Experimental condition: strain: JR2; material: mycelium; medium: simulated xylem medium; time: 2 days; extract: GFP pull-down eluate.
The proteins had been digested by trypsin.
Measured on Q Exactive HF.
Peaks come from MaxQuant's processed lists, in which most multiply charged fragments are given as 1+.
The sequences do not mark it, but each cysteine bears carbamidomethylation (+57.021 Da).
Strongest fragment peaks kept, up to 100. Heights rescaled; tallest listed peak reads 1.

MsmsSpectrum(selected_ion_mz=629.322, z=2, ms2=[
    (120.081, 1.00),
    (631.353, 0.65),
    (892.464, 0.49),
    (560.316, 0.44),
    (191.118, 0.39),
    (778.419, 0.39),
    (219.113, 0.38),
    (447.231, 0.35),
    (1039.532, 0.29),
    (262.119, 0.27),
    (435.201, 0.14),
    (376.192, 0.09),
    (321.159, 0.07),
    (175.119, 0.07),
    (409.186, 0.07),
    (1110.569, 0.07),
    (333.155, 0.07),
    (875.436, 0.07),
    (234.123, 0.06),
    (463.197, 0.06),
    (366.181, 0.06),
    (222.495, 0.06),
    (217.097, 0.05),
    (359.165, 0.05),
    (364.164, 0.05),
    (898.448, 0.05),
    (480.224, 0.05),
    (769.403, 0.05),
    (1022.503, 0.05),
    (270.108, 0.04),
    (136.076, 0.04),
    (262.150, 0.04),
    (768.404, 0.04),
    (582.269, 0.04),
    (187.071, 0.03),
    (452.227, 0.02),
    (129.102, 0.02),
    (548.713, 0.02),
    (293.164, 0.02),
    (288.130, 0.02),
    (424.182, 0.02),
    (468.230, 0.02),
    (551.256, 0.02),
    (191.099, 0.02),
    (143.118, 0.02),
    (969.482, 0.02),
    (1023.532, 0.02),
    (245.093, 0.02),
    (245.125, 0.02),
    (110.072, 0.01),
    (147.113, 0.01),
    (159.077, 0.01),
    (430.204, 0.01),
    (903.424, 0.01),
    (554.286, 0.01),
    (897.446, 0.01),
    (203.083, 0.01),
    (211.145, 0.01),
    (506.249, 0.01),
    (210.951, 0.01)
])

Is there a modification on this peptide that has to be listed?
Nope.

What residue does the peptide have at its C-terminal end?
R, that is, arginine.

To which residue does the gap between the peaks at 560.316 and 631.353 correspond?
Gap 71.037: alanine (A), residue mass 71.037.

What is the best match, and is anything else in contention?
FAFNFALANSR (confidence 99%)

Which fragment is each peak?
120.081,immonium F
175.119,y1
191.118,a2
219.113,b2
234.123,internal FN-CO
245.125,y2-NH3
262.119,internal FN
262.150,y2
333.155,internal AFN
359.165,y3-NH3
366.181,b3
376.192,y3
409.186,internal FNF
430.204,y4-NH3
447.231,y4
452.227,a4
463.197,b4-NH3
480.224,b4
560.316,y5
631.353,y6
778.419,y7
875.436,y8-NH3
892.464,y8
1022.503,y9-NH3
1039.532,y9
1110.569,y10

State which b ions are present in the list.
b2, b3 and b4.

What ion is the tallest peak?
That's immonium F at m/z 120.081, in other words the immonium ion of phenylalanine.

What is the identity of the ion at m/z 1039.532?
The ion y9 gives the peak at m/z 1039.532; it corresponds to the last 9 residues (FNFALANSR), charge 1+.

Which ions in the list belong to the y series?
y1, y2, y3, y4, y5, y6, y7, y8, y9 and y10.